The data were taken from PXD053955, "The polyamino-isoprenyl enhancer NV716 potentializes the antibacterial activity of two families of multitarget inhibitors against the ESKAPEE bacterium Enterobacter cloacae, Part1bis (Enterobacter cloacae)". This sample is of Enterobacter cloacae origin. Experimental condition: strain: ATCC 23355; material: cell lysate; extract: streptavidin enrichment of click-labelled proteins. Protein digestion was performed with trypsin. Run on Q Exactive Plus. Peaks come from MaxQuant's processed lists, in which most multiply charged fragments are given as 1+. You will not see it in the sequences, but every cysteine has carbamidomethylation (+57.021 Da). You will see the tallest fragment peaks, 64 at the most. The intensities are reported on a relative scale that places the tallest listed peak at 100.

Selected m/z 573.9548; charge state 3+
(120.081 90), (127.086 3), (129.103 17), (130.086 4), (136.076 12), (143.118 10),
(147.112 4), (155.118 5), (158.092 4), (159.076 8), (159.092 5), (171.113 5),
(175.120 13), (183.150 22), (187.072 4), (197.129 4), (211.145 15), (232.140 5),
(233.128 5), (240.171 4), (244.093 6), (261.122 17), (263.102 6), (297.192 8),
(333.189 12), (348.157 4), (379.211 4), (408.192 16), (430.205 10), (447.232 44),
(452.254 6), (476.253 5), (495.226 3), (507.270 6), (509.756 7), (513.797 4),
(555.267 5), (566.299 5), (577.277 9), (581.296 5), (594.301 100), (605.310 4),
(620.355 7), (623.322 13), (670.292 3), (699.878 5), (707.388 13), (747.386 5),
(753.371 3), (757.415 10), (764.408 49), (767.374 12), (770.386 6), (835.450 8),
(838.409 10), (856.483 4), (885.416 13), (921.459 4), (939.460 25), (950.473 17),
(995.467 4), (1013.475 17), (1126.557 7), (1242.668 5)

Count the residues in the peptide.
15 residues.

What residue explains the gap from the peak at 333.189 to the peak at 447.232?
The match is asparagine (N): gap 114.043, residue mass 114.043.

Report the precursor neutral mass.
That works out to 1718.843 Da: (m/z − 1.00728) × 3.

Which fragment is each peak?
175.120 = y1; 232.140 = y2; 333.189 = y3; 447.232 = y4; 594.301 = y5; 707.388 = y6; 764.408 = y7; 835.450 = y8; 950.473 = y9; 476.253 = b4; 623.322 = b5; 770.386 = b6; 885.416 = b7; 1013.475 = b9; 1126.557 = b10; 158.092 = y1-NH3; 430.205 = y4-NH3; 577.277 = y5-NH3; 747.386 = y7-NH3; 605.310 = b5-H2O; 995.467 = b9-H2O; 555.267 = b10-NH3²⁺; 143.118 = int(GL-CO); 159.076 = int(TG); 171.113 = int(GL); 187.072 = int(N(+0.98)A); 233.128 = int(PY-CO); 244.093 = int(N(+0.98)AG); 261.122 = int(PY); 263.102 = int(FN(+0.98)); 348.157 = int(SPY); 408.192 = int(PYF); 495.226 = int(SPYF); 670.292 = int(PYFFN(+0.98)); 120.081 = imm. F; 136.076 = imm. Y

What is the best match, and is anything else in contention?
#1 KSPYFFN(+0.98)AGLFNTGR: 99%

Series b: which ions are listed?
b4, b5, b6, b7, b9 and b10.